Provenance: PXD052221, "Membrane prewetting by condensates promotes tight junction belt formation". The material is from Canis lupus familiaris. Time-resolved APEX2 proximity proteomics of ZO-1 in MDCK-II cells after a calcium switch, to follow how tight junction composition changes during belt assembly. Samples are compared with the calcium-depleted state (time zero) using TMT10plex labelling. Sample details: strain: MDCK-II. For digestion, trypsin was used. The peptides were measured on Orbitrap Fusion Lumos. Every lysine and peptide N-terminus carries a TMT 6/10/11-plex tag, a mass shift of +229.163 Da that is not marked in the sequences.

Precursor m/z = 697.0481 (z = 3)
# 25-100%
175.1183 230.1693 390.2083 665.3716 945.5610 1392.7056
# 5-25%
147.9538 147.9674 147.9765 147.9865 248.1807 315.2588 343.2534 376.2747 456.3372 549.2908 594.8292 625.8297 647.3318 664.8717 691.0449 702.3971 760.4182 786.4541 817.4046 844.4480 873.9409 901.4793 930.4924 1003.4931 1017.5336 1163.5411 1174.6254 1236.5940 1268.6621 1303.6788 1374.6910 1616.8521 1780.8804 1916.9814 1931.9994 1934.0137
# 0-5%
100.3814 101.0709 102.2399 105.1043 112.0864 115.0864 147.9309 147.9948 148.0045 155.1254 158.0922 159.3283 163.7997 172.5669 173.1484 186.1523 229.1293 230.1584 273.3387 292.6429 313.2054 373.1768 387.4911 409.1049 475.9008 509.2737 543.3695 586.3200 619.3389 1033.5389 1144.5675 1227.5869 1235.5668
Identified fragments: immonium Q at 101.07 | immonium R-NH3 at 112.09 | y1-NH3 at 158.09 | y1 at 175.12 | tag ion at 230.17 | a1 at 315.26 | b1 at 343.25 | b2 at 456.34 | b3 at 543.37 | y8-NH3 2+ at 586.32 | y8 2+ at 594.83 | p-H2O 3+ at 691.04 | b5 at 786.45 | y12 2+ at 817.40 | b11 2+ at 844.45 | y13 2+ at 873.94 | b6 at 901.48 | y6 at 945.56 | b8 at 1144.57 | y9 at 1303.68 | b10 at 1616.85
Proposed peptide: LLSQDDQDKDAVQR (firm)
PTMs: only the fixed ones
Error: +0.4 ppm
Bonds covered: 9 of 13
Protein: Ankyrin repeat domain-containing protein 27 (ANKRD27, A0A8C0R9N2)
Position in protein: 532-545